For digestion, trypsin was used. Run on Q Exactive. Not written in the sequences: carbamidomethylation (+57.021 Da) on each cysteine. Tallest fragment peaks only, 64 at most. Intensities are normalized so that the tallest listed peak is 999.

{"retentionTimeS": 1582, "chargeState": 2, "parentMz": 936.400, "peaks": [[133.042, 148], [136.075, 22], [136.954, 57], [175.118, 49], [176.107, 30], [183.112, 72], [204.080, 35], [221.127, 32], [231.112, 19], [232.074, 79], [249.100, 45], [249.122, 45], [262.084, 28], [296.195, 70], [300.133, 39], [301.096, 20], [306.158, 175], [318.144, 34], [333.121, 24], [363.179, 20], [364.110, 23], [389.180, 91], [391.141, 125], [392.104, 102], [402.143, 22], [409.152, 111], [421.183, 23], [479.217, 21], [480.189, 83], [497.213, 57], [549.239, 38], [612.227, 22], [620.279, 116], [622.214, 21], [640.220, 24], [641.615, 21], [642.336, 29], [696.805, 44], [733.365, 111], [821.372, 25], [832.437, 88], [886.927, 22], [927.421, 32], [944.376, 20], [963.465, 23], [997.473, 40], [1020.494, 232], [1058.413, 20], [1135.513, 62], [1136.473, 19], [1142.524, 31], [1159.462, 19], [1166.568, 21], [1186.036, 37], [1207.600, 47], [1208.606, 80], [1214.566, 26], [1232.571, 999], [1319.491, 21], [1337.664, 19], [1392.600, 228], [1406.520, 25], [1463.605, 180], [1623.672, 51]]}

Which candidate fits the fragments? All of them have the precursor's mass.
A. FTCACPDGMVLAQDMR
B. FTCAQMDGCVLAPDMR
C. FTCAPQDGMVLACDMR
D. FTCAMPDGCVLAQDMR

A, peptide FTCACPDGMVLAQDMR. Totals of matched b and y ions: 18 for A, 9 for B, 9 for C and 13 for D.

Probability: 99%
Interpreted peaks: y11 (1232.571), y9 (1020.494), y12 (1392.600), y2 (306.158), immonium C(cam) (133.042), b3-H2O (391.141), y5 (620.279), b3 (409.152), y6 (733.365), CAC internal (392.104), y7 (832.437), b4 (480.189), CA internal (232.074), y10 (1135.513), y14 (1623.672), y1 (175.118), b2 (249.122), y12 2+ (696.805), y4 (549.239), CA-CO internal (204.080), a2 (221.127), TC internal (262.084), y11-H2O (1214.566), TCA internal (333.121), b5 (640.220), y3 (421.183), y8 (963.465), a5 (612.227), b5-H2O (622.214), b2-H2O (231.112)